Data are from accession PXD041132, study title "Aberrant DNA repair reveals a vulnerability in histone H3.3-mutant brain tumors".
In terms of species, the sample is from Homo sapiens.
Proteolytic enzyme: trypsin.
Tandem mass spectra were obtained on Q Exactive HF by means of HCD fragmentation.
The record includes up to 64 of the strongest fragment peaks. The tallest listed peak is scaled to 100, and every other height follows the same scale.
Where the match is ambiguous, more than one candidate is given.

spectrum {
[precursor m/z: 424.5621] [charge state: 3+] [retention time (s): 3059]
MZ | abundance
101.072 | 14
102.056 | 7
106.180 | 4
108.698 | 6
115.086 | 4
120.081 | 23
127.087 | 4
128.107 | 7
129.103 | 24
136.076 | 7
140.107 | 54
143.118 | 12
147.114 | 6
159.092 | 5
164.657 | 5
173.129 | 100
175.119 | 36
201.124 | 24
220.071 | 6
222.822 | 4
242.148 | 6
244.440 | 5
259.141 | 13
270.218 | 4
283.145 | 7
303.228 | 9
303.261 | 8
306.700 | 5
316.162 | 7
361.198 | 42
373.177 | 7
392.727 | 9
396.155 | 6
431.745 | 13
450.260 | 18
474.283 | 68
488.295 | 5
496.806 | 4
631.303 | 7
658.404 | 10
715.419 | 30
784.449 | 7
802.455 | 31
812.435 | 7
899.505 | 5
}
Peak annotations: [(175.119, "y1"), (361.198, "y2"), (474.283, "y3"), (658.404, "y4"), (715.419, "y5"), (802.455, "y6"), (899.505, "y7"), (450.260, "y7++"), (201.124, "b2"), (373.177, "b4"), (784.449, "y6-H2O"), (392.727, "y6-H2O++"), (173.129, "a2"), (242.148, "int. GK(+56.03)"), (159.092, "imm(W)")]
Rank 1: TVDGPSGK(+56.03)LWR
Reliability: probable
Runners-up: none close
Mods: propionylation on K8 | Chemical formula: C57H90N16O17 | Calculated mass: 1270.6670 Da | Intensity explained: 58% | From protein: Glyceraldehyde-3-phosphate dehydrogenase (GAPDH, P04406) | Location: 187-197 | Stretches of unproven order: T1-V2, D3-G4